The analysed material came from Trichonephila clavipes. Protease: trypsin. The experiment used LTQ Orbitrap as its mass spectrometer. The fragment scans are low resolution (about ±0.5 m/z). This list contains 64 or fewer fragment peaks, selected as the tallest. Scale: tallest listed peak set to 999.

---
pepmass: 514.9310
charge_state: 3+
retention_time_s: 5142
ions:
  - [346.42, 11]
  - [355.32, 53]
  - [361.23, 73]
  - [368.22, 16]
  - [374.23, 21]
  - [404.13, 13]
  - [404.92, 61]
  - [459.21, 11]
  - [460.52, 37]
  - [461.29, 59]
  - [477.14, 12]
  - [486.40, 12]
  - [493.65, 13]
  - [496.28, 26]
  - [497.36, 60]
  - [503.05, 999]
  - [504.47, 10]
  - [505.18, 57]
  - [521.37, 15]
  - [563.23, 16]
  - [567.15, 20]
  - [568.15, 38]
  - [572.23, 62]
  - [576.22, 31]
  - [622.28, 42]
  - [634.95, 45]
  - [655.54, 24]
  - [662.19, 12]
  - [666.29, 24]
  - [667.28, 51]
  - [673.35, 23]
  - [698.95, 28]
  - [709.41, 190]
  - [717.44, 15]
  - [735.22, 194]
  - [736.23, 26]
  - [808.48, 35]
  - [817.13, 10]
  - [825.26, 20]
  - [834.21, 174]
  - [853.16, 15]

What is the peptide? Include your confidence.
TNQDLYVSTFVQK
Probability correct: 0.99

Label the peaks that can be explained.
y(6)^2 (355.32); y(3) (374.23); y(7)^2 (404.92); b(8)^2 (461.29); b(9)-18^2 or y(4)-18 (503.05); b(5) (572.23); y(5) (622.28); b(11)^2 (634.95); b(12)^2 (698.95); y(6) (709.41); b(6) (735.22); b(6) iso1 (736.23); y(7) (808.48); b(7) (834.21)

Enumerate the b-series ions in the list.
b5, b6, b7, b8, b11 and b12.

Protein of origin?
Uncharacterized protein (NCL1_32900, A0A8X6T4H3), residues 52 to 64.

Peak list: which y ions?
y3, y5, y6 and y7.

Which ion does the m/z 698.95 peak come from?
The m/z 698.95 peak is b(12)^2, meaning the first 12 residues (TNQDLYVSTFVQ), charge 2+.